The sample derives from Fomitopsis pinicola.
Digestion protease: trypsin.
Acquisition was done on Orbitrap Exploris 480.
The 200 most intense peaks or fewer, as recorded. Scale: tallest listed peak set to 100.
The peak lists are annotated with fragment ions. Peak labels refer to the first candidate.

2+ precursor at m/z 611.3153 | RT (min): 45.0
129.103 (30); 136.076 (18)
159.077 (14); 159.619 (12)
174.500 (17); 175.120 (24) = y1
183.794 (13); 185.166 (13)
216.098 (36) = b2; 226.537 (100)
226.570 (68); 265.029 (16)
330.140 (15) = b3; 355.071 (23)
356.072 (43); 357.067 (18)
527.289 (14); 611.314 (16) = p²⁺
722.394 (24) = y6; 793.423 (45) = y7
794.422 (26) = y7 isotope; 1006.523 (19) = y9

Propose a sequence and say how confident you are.
TNNVAAFSIER - confident, 99%

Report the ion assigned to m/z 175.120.
The peak at m/z 175.120 belongs to y1, i.e. the last residue (R), charge 1+.

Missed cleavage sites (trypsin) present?
Missed sites: 0.

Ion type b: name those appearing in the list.
b2 and b3.

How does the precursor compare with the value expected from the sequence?
The m/z should be 611.3148 in theory, so the error is +0.9 ppm.